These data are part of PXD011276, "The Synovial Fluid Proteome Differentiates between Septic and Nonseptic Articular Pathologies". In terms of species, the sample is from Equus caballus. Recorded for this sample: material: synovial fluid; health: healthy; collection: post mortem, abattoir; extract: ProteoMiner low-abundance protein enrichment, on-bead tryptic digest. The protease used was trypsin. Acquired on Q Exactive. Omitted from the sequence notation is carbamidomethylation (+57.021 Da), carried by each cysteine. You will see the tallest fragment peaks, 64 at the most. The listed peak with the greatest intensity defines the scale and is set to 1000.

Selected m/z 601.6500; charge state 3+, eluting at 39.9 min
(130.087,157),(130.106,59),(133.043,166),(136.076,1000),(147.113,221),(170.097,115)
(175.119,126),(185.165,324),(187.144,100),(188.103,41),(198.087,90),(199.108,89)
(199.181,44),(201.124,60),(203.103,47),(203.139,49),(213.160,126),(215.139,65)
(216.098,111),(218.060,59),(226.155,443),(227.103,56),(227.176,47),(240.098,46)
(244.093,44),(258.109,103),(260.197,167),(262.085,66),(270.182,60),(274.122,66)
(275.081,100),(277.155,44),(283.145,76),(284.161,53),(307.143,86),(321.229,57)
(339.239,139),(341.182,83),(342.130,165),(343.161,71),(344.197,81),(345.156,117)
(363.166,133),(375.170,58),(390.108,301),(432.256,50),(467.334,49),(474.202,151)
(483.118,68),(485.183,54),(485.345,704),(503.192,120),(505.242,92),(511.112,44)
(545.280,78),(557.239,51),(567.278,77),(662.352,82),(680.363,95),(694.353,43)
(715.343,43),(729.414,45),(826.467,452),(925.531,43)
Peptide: VLCGGDLYVPEDPKLK, firm, 99%
Modifications: only the fixed ones
Monoisotopic mass: 1801.9284 Da
Error: -0.1 ppm
Matched intensity: 66%
Matched peaks:
ion	m/z
y1-NH3	130.087
imm. C(cam)	133.043
imm. Y	136.076
y1	147.113
a2	185.165
internal-PE-CO	199.108
b2	213.160
internal-CG	218.060
internal-PK	226.155
internal-PE	227.103
y2	260.197
internal-LC	274.122
internal-CGG	275.081
internal-LY	277.155
internal-PKL	339.239
internal-DPK	341.182
internal-PED	342.130
internal-GGDL	343.161
internal-CGGD	390.108
y4-H2O	467.334
y4	485.345
internal-PEDPK	567.278
internal-PEDPKL	680.363
b7	715.343
y6	729.414
y7	826.467
y8	925.531